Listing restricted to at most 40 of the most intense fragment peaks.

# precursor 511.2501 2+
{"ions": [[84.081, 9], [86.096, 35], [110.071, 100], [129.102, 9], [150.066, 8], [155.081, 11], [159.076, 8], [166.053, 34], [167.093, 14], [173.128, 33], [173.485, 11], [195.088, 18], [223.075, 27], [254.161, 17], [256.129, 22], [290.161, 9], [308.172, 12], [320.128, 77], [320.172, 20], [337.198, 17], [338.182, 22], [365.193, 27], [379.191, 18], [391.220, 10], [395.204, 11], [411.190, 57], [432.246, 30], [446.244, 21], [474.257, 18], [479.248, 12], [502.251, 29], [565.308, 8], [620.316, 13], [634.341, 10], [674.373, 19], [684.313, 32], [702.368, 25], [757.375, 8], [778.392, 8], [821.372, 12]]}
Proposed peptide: SLHGLGHPGM[+15.9949]
Match confidence: 99%
Modified residues: oxidation on M10 | Elemental formula: C43H68N14O13S | Calculated monoisotopic mass: 1020.4811 Da | Intensity explained: 77% | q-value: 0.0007 | Protein: Transcription factor AP-2-beta (TFAP2B, Q92481) | Species: Homo sapiens | Observed mass: 1020.486 Da | Order taken from the database: S1-L2, L5-G6
Labelled peaks:
110.071  immonium H
320.128  y3
411.190  y8^2
86.096  immonium L/I
166.053  y1
173.128  a2
684.313  y7
365.193  int(HGLG)
223.075  y2
702.368  b7
256.129  y3-64
338.182  b3
320.172  b3-18
674.373  a7
195.088  int(HG)
379.191  y8-64^2
167.093  int(HG-28)
620.316  y7-64
308.172  int(LHG)
479.248  p-64^2
821.372  y8
395.204  b4
155.081  int(PG)
565.308  b6
757.375  y8-64
159.076  y2-64

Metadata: The sample under study is from Homo sapiens. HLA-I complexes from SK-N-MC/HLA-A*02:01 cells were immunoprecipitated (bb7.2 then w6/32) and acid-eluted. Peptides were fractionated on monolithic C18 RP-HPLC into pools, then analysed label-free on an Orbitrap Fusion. Sample conditions: run type: fraction series; strain: SK-N-MC expressing HLA-A*02:01; material: cells; health: Ewing sarcoma; treatment: interferon gamma; dose: 100 IU/mL; time: 24 h; extract: HLA class I peptides (bb7.2 immunoprecipitation); fraction: 5. Sample preparation did not include digestion with a protease. The peptide ions were fragmented by HCD; the mass spectrometer was Orbitrap Fusion.